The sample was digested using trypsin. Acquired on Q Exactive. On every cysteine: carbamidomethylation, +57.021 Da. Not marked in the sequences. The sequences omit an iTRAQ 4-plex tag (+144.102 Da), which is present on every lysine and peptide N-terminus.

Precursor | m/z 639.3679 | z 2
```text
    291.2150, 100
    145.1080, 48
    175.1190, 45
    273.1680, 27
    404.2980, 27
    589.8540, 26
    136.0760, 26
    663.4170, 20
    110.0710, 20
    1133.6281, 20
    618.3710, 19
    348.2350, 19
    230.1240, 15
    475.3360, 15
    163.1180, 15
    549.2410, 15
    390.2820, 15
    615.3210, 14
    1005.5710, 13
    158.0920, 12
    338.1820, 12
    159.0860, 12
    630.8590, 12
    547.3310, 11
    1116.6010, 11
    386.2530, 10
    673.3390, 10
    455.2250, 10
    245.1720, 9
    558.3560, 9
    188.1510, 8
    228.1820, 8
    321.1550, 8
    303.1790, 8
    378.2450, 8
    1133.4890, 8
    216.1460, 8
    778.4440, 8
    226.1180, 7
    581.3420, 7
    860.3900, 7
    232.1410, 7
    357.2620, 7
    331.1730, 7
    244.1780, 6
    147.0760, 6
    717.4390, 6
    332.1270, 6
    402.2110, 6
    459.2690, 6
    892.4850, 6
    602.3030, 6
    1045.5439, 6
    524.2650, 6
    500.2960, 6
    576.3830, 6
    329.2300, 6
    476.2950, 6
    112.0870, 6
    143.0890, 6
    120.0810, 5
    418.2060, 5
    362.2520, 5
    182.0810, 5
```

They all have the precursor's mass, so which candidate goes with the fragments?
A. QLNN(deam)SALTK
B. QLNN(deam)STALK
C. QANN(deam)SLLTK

Selected: B, QLNN(deam)STALK. How many b and y ions does each candidate match? 10 for A, 12 for B and 3 for C.

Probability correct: 99%
Annotated peaks:
y1	291.22
y2	404.30
y3	475.34
y4	576.38
y5	663.42
y6	778.44
y7	892.49
y8	1005.57
b1	273.17
b2	386.25
b3	500.30
b4	615.32
a1	245.17
p-NH3++	630.86
cleaved tag	145.11